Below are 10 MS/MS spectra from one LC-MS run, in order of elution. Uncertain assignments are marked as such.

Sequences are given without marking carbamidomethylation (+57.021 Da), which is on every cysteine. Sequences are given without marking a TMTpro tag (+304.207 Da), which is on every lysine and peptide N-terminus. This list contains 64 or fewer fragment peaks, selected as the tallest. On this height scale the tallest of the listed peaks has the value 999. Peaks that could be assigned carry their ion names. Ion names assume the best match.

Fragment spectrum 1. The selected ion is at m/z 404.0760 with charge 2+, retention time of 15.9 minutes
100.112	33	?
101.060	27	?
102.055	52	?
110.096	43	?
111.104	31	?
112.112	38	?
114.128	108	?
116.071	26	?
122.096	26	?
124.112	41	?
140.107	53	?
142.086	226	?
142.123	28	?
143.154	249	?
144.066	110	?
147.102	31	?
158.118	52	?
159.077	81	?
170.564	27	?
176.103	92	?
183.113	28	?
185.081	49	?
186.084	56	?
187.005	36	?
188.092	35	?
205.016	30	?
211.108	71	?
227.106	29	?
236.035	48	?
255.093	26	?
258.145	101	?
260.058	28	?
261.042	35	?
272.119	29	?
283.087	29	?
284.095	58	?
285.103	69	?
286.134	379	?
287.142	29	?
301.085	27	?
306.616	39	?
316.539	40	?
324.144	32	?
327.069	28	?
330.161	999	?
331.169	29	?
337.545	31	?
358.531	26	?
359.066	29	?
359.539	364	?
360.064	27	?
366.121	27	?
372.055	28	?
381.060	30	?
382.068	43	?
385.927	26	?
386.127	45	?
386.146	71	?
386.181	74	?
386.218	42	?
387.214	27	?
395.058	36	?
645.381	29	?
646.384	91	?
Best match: no reliable match

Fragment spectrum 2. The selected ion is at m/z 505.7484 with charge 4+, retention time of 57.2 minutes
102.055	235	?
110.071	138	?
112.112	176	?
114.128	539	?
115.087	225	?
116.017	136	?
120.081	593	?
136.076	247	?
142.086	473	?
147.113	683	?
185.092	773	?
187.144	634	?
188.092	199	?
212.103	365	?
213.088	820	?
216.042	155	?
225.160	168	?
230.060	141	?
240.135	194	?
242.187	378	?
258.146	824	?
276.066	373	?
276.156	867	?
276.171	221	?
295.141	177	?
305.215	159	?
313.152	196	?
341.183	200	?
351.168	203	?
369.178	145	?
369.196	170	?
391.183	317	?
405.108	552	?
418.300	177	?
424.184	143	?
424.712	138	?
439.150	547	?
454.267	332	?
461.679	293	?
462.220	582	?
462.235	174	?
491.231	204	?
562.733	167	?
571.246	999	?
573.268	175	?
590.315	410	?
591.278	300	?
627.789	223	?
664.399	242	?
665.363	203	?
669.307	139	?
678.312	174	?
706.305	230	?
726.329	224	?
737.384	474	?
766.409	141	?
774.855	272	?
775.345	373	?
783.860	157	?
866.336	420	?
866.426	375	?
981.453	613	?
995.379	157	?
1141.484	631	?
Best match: no reliable match

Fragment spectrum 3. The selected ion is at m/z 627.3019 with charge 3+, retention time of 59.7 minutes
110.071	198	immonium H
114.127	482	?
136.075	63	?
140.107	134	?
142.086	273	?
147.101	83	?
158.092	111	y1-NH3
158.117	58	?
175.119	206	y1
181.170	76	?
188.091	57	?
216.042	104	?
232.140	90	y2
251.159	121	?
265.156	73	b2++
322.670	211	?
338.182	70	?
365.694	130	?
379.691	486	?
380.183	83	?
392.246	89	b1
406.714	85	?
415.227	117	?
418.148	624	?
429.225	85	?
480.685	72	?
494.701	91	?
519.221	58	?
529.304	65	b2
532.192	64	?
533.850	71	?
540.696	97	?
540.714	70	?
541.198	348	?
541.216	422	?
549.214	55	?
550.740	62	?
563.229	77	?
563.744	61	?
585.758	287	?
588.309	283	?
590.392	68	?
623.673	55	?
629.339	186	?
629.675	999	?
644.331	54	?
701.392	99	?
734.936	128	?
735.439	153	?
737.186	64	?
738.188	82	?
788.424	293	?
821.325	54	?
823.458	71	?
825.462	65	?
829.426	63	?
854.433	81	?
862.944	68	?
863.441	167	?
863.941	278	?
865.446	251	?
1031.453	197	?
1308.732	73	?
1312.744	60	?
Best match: SHGSCAPPVS[Phospho]RAGGR
Reliability: speculative, 25%
Alternatives: SHGS[Phospho]CAPPVSRAGGR (speculative, 10%)
The site of the modification is ambiguous.

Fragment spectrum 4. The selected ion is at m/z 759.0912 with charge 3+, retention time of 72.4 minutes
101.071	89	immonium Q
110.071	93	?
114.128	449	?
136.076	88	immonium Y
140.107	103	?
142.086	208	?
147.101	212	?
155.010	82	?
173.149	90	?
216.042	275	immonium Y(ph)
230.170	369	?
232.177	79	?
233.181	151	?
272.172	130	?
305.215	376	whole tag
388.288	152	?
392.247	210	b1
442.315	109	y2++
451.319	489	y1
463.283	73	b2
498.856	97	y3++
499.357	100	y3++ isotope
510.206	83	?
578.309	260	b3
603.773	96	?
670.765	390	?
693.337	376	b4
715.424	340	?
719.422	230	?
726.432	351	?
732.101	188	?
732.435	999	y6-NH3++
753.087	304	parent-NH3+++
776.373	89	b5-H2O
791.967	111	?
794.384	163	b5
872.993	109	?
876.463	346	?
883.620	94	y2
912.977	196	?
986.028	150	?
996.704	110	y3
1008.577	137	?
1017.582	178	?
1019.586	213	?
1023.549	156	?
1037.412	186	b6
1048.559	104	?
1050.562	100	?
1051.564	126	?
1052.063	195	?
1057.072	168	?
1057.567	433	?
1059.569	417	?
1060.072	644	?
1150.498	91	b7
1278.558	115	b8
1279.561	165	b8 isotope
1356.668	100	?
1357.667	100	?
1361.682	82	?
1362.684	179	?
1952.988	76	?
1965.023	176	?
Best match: SADDTY[Phospho]LQLKK picked at isotope +1
Reliability: good, 90%
Formula: C80[13C]21H168N17[15N]6O32P
Residues the ladder does not order: none

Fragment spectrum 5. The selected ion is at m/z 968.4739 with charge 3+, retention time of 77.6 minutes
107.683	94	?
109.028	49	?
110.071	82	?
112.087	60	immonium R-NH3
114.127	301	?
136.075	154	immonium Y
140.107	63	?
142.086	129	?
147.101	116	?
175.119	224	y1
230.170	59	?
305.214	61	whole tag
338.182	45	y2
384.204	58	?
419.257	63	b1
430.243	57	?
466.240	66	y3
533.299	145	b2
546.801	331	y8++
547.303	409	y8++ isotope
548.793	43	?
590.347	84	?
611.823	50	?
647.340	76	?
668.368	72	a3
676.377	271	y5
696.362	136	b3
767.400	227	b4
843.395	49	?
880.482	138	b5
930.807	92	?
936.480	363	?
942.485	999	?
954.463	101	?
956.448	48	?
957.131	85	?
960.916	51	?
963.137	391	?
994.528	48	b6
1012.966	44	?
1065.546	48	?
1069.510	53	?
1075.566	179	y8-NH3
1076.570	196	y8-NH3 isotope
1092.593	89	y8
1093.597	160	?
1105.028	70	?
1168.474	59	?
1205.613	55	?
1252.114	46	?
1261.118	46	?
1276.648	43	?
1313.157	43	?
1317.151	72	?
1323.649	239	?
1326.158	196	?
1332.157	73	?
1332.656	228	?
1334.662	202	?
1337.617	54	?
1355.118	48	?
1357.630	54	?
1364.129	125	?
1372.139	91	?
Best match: NNYALNTTATY[Phospho]AEPYRPIQYR
Reliability: tentative, 60%
Alternatives: NNYALNT[Phospho]TATYAEPYRPIQYR (speculative, 15%); NNYALNTT[Phospho]ATYAEPYRPIQYR (speculative, 15%); NNYALNTTAT[Phospho]YAEPYRPIQYR (speculative, 10%)
The site of the modification is ambiguous.

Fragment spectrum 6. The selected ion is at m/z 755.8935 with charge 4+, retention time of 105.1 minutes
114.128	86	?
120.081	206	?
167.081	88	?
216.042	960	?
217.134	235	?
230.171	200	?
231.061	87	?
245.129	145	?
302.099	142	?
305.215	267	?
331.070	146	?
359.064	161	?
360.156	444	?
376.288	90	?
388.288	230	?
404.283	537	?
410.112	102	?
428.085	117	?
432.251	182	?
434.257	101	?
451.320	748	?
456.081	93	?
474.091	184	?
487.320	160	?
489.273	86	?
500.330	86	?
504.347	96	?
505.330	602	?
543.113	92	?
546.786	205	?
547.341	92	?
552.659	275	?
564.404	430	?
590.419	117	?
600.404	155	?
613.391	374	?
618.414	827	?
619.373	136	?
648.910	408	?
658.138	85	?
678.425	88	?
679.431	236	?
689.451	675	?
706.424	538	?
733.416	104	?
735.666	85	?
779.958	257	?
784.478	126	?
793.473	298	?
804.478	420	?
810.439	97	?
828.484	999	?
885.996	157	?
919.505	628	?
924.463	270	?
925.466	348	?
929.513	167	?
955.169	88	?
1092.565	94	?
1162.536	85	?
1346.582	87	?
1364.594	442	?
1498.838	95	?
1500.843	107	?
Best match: unassigned

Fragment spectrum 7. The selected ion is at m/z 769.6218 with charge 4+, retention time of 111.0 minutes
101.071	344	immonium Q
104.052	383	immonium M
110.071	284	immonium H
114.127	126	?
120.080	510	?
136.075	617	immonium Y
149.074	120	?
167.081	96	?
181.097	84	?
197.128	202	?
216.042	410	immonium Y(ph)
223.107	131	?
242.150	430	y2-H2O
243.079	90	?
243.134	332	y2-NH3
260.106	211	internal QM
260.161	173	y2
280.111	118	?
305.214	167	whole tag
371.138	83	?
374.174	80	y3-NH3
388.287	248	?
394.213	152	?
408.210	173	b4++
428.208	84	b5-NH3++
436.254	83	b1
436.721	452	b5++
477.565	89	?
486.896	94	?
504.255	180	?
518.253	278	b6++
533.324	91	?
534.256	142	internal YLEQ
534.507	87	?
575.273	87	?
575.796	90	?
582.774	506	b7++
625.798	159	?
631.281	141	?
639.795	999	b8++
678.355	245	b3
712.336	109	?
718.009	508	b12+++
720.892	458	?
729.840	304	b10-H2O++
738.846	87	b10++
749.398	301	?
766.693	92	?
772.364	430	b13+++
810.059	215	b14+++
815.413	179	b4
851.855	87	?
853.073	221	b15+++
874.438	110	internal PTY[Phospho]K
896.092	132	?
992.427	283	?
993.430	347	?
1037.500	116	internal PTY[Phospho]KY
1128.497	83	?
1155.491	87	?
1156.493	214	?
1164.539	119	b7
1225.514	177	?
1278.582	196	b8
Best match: MQNHGYENPTY[Phospho]KYLEQMQI
Reliability: tentative, 50%
Alternatives: MQNHGYENPTYKY[Phospho]LEQMQI (tentative, 45%)
The site of the modification is ambiguous.

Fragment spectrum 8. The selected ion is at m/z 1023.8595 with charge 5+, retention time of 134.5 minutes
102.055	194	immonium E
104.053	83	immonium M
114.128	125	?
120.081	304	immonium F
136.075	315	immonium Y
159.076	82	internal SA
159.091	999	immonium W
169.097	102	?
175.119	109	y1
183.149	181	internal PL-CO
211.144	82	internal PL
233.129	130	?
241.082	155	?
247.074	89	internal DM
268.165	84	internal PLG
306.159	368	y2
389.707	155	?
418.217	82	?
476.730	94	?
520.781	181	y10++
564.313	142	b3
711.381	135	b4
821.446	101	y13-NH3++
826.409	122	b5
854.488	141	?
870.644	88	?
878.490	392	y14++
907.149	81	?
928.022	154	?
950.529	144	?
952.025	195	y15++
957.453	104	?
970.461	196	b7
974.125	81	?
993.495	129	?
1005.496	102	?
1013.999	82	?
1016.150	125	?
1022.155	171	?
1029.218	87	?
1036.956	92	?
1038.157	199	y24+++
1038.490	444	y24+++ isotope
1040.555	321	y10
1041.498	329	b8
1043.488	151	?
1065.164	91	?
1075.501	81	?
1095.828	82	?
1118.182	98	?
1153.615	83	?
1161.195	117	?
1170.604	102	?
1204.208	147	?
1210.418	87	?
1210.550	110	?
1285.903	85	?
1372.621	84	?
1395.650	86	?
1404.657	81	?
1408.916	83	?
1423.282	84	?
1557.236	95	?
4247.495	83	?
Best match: MAGFDGSAW[Oxidation]DEEEEEPPDHQY[Phospho]YNDFPGKEPPLGGVVDMR
Reliability: tentative, 45%
Alternatives: MAGFDGSAWDEEEEEPPDH[Oxidation]QY[Phospho]YNDFPGKEPPLGGVVDMR (speculative, 30%); MAGFDGSAWDEEEEEP[Oxidation]PDHQY[Phospho]YNDFPGKEPPLGGVVDMR (speculative, 10%); MAGFDGSAWDEEEEEPP[Oxidation]DHQY[Phospho]YNDFPGKEPPLGGVVDMR (speculative, 10%)
The site of the modification is ambiguous.

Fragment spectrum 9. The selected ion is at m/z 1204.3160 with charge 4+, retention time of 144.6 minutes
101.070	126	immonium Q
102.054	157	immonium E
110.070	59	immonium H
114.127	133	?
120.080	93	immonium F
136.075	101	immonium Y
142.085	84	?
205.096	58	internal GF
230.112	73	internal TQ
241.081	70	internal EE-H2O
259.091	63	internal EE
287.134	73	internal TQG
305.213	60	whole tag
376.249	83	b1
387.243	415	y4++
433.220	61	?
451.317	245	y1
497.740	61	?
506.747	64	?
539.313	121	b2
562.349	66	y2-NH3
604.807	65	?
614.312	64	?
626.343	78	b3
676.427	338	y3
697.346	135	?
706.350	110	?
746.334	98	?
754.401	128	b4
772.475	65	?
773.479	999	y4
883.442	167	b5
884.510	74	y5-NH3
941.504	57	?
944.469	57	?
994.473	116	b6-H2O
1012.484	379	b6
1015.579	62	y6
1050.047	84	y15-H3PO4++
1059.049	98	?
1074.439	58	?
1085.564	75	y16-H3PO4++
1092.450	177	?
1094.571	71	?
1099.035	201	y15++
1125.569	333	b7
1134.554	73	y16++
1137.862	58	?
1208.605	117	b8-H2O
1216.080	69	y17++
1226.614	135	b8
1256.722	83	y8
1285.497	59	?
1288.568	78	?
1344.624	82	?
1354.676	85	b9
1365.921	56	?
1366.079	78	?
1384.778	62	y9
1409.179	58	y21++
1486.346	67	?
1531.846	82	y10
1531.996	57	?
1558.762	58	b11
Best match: AYSQEEITQGFEET[Phospho]GDTLYAPYS[Phospho]THFQLQNQPPQK
Reliability: speculative, 15%
Alternatives: AYSQEEITQGFEET[Phospho]GDTLYAPYST[Phospho]HFQLQNQPPQK (speculative, 15%); AYSQEEITQGFEET[Phospho]GDTLYAPY[Phospho]STHFQLQNQPPQK (speculative, 15%); AYSQEEITQGFEETGDT[Phospho]LYAPYS[Phospho]THFQLQNQPPQK (speculative, 5%)
The site of the modification is ambiguous.

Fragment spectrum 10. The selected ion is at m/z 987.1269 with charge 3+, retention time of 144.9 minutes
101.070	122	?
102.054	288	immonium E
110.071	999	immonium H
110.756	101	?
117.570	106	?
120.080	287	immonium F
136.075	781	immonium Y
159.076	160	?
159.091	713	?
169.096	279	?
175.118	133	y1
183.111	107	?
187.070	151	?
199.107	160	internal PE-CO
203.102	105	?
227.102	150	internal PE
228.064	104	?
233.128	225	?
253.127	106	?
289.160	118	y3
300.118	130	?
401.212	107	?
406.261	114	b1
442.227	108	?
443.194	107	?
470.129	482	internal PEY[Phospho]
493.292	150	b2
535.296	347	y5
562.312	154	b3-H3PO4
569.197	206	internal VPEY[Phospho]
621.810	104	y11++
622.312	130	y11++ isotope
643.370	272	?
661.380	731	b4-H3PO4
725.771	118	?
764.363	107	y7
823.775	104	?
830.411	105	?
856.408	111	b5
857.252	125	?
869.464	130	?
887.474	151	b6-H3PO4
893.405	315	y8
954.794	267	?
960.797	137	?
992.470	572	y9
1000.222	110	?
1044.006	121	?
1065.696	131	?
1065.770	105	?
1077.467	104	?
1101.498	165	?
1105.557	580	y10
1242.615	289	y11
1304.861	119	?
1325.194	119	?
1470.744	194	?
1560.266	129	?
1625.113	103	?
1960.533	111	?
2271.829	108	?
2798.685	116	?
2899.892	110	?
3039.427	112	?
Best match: TSS[Phospho]VPEY[Phospho]VYNLHLVENDFVGGR
Reliability: tentative, 55%
Alternatives: TSS[Phospho]VPEYVY[Phospho]NLHLVENDFVGGR (tentative, 40%)
The site of the modification is ambiguous.

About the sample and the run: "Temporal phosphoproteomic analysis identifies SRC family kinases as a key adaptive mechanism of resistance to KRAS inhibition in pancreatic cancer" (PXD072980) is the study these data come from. The sample was sourced from Homo sapiens. Sample conditions: strain: Panc 04.03; material: pancreatic cancer cells. Proteolysis: trypsin. For these measurements the instrument was Orbitrap Exploris 480 and fragmentation was done by HCD.